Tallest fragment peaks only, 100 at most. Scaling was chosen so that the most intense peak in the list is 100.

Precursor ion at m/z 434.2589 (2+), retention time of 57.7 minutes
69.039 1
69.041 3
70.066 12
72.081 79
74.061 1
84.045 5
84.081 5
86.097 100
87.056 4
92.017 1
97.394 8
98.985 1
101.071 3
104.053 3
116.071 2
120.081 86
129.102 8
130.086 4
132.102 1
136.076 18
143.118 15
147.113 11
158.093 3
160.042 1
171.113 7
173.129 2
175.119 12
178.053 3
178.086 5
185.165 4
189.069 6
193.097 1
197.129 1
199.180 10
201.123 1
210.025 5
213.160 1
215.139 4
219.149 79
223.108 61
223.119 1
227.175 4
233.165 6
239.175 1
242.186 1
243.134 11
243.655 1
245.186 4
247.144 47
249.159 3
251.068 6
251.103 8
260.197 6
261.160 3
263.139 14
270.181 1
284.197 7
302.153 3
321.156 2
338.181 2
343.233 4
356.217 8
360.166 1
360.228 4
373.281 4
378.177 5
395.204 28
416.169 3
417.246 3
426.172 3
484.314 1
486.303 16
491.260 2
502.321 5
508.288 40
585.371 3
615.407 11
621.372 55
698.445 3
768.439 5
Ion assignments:
y1 +R 175.119
y2 +Y 338.181
y3 +G 395.204
y4 +I 508.288
y5 +I 621.372
y6 +F 768.439
b2 +VF 247.144
b3 +I 360.228
y1-NH3 158.093
y2-NH3 321.156
y3-NH3 378.177
y4-NH3 491.260
a2 219.149
int(IG-CO) 143.118
int(IG) 171.113
int(II-CO) 199.180
int(II) 227.175
int(FI-CO) 233.165
int(FI) 261.160
int(IIG) 284.197
immonium V 72.081
immonium L/I 86.097
immonium F 120.081
immonium Y 136.076
Top candidate: VFIIGYR
ID confidence: 99%
Chemical formula: C43H66N10O9
Theoretical neutral mass: 866.5014 Da
Mass error: +2.1 ppm
Bonds covered: 6 of 6
Cleavage: one end was not made by the enzyme

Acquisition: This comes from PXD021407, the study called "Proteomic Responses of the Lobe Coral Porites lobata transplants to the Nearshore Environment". Species sampled: Porites lobata. Recorded for this sample: material: coral fragment; extract: host S9 post-mitochondrial protein fraction, tryptic digest. The protease here was trypsin. For these measurements the instrument was Q Exactive and fragmentation was done by HCD.